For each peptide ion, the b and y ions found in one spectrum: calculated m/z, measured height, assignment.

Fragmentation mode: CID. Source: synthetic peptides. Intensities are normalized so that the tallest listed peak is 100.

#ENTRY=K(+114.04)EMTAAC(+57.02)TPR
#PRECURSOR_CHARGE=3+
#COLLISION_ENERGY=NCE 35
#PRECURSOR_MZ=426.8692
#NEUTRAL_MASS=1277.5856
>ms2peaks
(175.119,2) y1
(187.113,2) y3++
(267.129,32) y4++
(272.172,13) y2
(302.647,42) y5++
(338.166,23) y6++
(372.188,3) b2
(373.219,100) y3
(388.690,19) y7++
(454.210,31) y8++
(503.228,3) b3
(504.218,12) b8++
(518.731,4) y9++
(533.250,71) y4
(604.287,24) y5
(675.324,37) y6
(746.350,13) b6

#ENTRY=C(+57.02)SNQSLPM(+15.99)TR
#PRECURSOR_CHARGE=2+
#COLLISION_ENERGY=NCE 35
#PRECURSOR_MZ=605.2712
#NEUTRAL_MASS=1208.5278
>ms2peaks
(248.070,4) b2
(276.167,2) y2
(362.113,3) b3
(423.202,1) y3
(481.740,3) y8++
(490.171,13) b4
(520.255,100) y4
(577.203,5) b5
(633.339,14) y5
(690.288,26) b6
(720.371,22) y6
(848.429,5) y7
(934.376,1) b8
(962.472,6) y8
(1035.423,2) b9

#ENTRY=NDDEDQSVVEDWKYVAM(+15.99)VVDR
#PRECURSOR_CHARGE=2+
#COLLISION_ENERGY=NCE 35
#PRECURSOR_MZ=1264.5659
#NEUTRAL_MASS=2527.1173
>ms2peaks
(488.283,11) y4
(589.174,7) b5
(635.318,7) y5
(641.834,4) y10++
(699.348,4) y11++
(706.355,29) y6
(717.232,7) b6
(804.264,7) b7
(805.424,25) y7
(903.333,14) b8
(906.453,11) y15++
(968.487,50) y8
(970.483,68) y16++
(1002.401,11) b9
(1020.928,4) b17++
(1027.996,14) y17++
(1092.518,50) y18++
(1096.582,29) y9
(1131.444,7) b10
(1150.031,79) y19++
(1207.544,11) y20++
(1246.471,50) b11
(1282.661,100) y10
(1397.688,32) y11
(1432.550,7) b12
(1526.731,39) y12
(1560.645,4) b13
(1625.799,36) y13
(1723.708,11) b14
(1724.868,18) y14
(1811.900,11) y15
(1822.777,18) b15
(1893.814,4) b16

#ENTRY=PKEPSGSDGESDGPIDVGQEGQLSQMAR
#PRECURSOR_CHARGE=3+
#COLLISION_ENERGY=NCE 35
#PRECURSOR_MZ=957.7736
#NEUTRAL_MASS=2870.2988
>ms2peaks
(353.189,1) y6++
(355.198,6) b3
(377.197,8) y3
(452.250,2) b4
(505.255,14) y4
(539.282,3) b5
(574.280,2) y10++
(592.287,52) y5
(593.747,18) b12++
(596.304,3) b6
(602.791,4) y11++
(622.257,2) b13++
(652.325,9) y12++
(670.784,4) b14++
(683.336,5) b7
(705.371,33) y6
(709.838,6) y13++
(727.326,13) b15++
(766.380,6) y14++
(784.839,100) b16++
(798.363,39) b8
(814.907,9) y15++
(833.430,20) y7
(834.373,51) b17++
(843.417,78) y16++
(855.384,3) b9
(862.884,7) b18++
(890.451,77) y8
(900.931,4) y17++
(926.913,23) b19++
(944.447,5) y18++
(984.427,17) b10
(991.435,29) b20++
(1008.968,1) y19++
(1019.494,53) y9
(1037.479,28) y20++
(1071.459,6) b11
(1083.975,9) b22++
(1094.992,5) y21++
(1140.517,21) b23++
(1147.552,16) y10
(1167.019,5) y23++
(1184.033,4) b24++
(1186.486,66) b12
(1204.574,94) y11
(1210.535,3) y24++
(1243.507,12) b13
(1248.062,11) b25++
(1259.062,16) y25++
(1303.642,47) y12
(1313.582,10) b26++
(1323.583,5) y26++
(1340.560,4) b14
(1349.101,9) b27++
(1387.630,2) y27++
(1418.669,29) y13
(1453.644,13) b15
(1531.753,1) y14
(1568.671,8) b16
(1628.806,1) y15
(1667.740,5) b17
(1685.828,5) y16
(1724.761,3) b18